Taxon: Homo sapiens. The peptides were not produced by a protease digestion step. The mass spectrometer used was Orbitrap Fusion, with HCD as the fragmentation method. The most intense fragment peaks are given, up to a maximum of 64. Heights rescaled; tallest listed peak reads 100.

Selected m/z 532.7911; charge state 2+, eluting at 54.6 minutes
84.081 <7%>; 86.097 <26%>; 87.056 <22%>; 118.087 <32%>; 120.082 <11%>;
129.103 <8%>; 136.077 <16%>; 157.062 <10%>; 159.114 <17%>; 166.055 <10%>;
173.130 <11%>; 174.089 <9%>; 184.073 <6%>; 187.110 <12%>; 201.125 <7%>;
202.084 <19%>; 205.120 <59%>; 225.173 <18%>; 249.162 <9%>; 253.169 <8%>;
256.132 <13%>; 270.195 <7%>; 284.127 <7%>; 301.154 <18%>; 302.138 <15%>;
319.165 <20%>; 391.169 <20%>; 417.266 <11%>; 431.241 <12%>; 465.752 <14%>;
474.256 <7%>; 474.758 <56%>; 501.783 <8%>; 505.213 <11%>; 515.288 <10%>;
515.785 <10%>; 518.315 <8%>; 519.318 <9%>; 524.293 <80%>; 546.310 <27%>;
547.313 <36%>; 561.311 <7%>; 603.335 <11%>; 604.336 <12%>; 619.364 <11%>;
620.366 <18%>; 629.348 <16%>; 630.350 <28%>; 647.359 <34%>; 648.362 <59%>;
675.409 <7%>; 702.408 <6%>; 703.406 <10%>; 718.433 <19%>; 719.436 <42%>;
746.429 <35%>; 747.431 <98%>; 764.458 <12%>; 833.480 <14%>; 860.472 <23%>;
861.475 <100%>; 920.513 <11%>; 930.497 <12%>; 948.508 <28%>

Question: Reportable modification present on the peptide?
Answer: No, there is none to report.

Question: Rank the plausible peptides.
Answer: RIFETVNSV (99%)

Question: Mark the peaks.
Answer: y2 = 205.120 | b6 = 746.429 | b5 = 647.359 | y1 = 118.087 | b4 = 546.310 | imm(L/I) = 86.097 | b7 = 860.472 | imm(N) = 87.056 | y3 = 319.165 | a6 = 718.433 | y3-H2O = 301.154 | b5-H2O = 629.348 | y3-NH3 = 302.138 | y2-H2O = 187.110 | a5 = 619.364 | b3 = 417.266 | imm(F) = 120.082 | a4 = 518.315 | b2-NH3 = 253.169 | b2 = 270.195 | b8++ = 474.256

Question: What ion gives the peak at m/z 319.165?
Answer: The m/z 319.165 peak is y3, meaning the last 3 residues (NSV), charge 1+.

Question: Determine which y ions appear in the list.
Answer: y1, y2 and y3.